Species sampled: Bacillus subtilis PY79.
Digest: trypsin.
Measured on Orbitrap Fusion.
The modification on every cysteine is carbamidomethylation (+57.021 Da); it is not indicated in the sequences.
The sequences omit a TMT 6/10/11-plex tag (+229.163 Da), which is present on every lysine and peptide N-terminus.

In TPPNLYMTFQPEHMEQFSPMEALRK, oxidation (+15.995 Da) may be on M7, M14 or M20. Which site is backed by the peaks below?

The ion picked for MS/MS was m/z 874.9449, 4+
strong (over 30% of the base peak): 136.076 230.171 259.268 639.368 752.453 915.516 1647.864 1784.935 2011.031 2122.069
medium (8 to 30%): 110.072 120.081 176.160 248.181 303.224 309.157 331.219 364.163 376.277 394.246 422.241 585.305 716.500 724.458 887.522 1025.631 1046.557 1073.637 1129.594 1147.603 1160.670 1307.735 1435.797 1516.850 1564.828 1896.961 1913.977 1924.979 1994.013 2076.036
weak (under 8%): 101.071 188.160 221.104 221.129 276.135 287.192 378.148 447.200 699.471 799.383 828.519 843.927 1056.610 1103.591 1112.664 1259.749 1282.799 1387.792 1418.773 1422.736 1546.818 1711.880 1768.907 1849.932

The modification is located at M14, i.e. TPPNLYMTFQPEHM(ox)EQFSPMEALRK. M14 accounts for y7 at 1073.637, y8 at 1160.670 and y11 at 1564.828, which M20 cannot do. It is M14, and not M7, that fits b7 at 1046.557, b8 at 1147.603 and b10 at 1422.736.

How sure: confident
Assignments:
| m/z | ion |
|---|---|
| 752.45 | b5 |
| 2011.03 | y15-64 |
| 639.37 | b4 |
| 915.52 | b6 |
| 230.17 | tag ion |
| 1784.94 | y13-64 |
| 136.08 | Imm-Y |
| 110.07 | Imm-H |
| 1073.64 | y7 |
| 331.22 | b1 |
| 1160.67 | y8 |
| 376.28 | y1 |
| 1564.83 | y11 |
| 1435.80 | y10 |
| 1307.74 | y9 |
| 1046.56 | b7 |
| 120.08 | Imm-F |
| 1147.60 | b8 |
| 716.50 | y4 |
| 724.46 | a5 |
| 1129.59 | b8-18 |
| 303.22 | a1 |
| 364.16 | internal PEH |
| 585.31 | internal PPNLY |
| 422.24 | internal PPNL |
| 309.16 | internal PPN |
| 887.52 | a6 |
| 1913.98 | y14-64 |
| 1546.82 | y11-18 |
| 1422.74 | b10 |
| 1418.77 | y10-17 |
| 276.14 | internal FQ |
| 699.47 | y4-17 |
| 101.07 | Imm-Q |
| 1056.61 | y7-17 |
| 828.52 | y5-17 |
| 1711.88 | y12 |